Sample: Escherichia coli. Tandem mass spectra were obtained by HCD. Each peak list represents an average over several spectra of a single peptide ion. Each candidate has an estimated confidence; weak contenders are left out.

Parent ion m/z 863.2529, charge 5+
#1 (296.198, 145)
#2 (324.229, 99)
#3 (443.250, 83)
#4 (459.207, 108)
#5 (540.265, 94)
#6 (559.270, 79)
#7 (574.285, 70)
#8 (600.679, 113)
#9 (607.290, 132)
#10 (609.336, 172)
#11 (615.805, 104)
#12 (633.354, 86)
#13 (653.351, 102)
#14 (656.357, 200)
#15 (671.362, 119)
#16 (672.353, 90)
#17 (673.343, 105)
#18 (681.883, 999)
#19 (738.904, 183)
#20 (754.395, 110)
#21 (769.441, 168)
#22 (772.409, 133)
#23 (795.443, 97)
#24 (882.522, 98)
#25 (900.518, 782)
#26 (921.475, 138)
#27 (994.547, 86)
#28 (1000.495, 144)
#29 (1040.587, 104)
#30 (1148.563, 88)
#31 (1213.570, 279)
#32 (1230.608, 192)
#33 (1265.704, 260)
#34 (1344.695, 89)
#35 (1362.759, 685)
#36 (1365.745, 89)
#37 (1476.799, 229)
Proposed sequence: LTVEDLTGGNFTITNGGVFGSLMSTPIINPPQSAILGMHAIK
Match confidence: high
Modified residues: none
Formula: C192H311N49O59S2
Cleavages seen: 14 of 41
Protein's organism: Escherichia coli
Residues the ladder does not order: L1-E4, D5-L6, G8-N10, F11-M23, S24-T25, P26-I27, P31-Q32, S33-A34, G37-K42
Annotated peaks: 681.883 is y13++, 900.518 is y17++, 1362.759 is y13, 1265.704 is y12, 1476.799 is y14, 656.357 is y6, 1230.608 is b12-H2O, 738.904 is y14++, 769.441 is y7, 296.198 is b3-H2O, 1000.495 is b10, 772.409 is b7, 671.362 is b6, 600.679 is y17+++, 754.395 is b7-H2O, 459.207 is int(EDLT), 1040.587 is y10, 653.351 is b6-H2O, 324.229 is int(PII), 882.522 is y8, 795.443 is y15++, 540.265 is b5-H2O, 633.354 is y12++, 994.547 is y19++, 443.250 is b4